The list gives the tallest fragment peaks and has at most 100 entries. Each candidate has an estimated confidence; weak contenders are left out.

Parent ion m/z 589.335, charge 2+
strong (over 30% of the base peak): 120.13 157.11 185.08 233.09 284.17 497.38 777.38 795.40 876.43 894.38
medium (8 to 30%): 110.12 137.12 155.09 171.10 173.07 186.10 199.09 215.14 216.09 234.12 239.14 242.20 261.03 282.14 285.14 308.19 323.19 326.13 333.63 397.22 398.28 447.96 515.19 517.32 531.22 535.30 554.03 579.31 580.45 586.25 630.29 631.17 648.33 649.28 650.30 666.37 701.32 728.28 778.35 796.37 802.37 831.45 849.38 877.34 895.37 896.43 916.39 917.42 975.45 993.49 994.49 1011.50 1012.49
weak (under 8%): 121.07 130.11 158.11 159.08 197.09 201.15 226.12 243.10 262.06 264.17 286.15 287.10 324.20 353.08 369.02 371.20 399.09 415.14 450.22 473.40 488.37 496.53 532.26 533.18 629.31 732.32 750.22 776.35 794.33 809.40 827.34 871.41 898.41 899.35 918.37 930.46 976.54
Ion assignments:
mz,ion
282.14,y2 +PR(+10)
535.30,y4 +SR(+10)
666.37,y5 +M
333.63,y5^2+
795.40,y6 +E
894.38,y7 +V
284.17,b3 +ALV
264.17,y2-H2O
648.33,y5-H2O
157.11,a2
185.08,y1 or b2
497.38,y8^2+ or b9^2+
975.45,b9-H2O or y8-H2O
993.49,y8 or b9
580.45,p-H2O^2+
796.37,y6 isotope
895.37,y7 isotope
Hits: {"ALVVEMSR(+10)PR(+10)": "near certain"}
Calculated mass: 1176.6552 Da | Intensity explained: 34% | Cleavages seen: 5 of 9 | Order not fixed by the main ion series: A1-V3, S7-R8, P9-R10

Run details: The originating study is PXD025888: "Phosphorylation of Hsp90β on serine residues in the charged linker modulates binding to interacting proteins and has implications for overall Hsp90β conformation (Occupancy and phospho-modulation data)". Origin (species): Homo sapiens. Note that the instrument was Orbitrap Fusion. Fragments were measured at unit resolution, so match them within 0.5 m/z.